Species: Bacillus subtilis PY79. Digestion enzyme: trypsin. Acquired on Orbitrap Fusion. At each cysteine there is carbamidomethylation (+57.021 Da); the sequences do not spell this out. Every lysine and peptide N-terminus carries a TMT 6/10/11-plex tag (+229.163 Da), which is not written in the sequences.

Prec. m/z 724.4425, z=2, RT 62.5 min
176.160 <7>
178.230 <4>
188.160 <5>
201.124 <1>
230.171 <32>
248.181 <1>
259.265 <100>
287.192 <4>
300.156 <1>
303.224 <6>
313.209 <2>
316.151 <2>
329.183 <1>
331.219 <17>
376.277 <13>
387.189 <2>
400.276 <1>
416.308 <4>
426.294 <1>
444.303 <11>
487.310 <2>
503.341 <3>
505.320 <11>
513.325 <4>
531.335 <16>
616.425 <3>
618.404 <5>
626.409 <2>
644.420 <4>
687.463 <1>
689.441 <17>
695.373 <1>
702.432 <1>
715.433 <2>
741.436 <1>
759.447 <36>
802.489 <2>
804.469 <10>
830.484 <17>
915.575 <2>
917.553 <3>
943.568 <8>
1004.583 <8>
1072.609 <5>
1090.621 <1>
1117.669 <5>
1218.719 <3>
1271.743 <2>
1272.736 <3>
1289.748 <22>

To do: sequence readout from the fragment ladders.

The precursor's neutral mass is 1446.870 Da, given m/z 724.4425 and charge 2+.

y series | from C-terminus | start H2O + H+ (19.018):
y1 376.277: +357.259 = K(+229.16)
y2 505.320: +129.043 = E
y3 618.404: +113.084 = L/I
y4 689.441: +71.037 = A
y5 804.469: +115.028 = D
y6 917.553: +113.084 = L/I
y7 1004.583: +87.030 = S
y8 1117.669: +113.086 = L/I
How far from the last y ion to MH+? 330.21 = T with the terminal +229.16

For the b series, read from the N-terminus and start from a proton (1.007):
b1 331.219: +330.212 = T with the terminal +229.16
b2 444.303: +113.084 = L/I
b3 531.335: +87.032 = S
b4 644.420: +113.085 = L/I
b5 759.447: +115.027 = D
b6 830.484: +71.037 = A
b7 943.568: +113.084 = L/I
b8 1072.609: +129.041 = E
Spacing between the final b ion and MH+ minus water: 357.26 = K(+229.16)

Peptide matched to the spectrum: TLSIDAIEK, computed mass 1446.870 Da. Note that the steps do not separate L from I.

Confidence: 99%
Interpreted peaks:
376.277  y1
505.320  y2
618.404  y3
689.441  y4
804.469  y5
917.553  y6
1004.583  y7
1117.669  y8
331.219  b1
444.303  b2
531.335  b3
644.420  b4
759.447  b5
830.484  b6
943.568  b7
1072.609  b8
487.310  y2-H2O
426.294  b2-H2O
513.325  b3-H2O
626.409  b4-H2O
741.436  b5-H2O
303.224  a1
416.308  a2
503.341  a3
616.425  a4
802.489  a6
915.575  a7
715.433  precursor-H2O++
201.124  int LS
300.156  int IDA
316.151  int SID
387.189  int SIDA
230.171  whole tag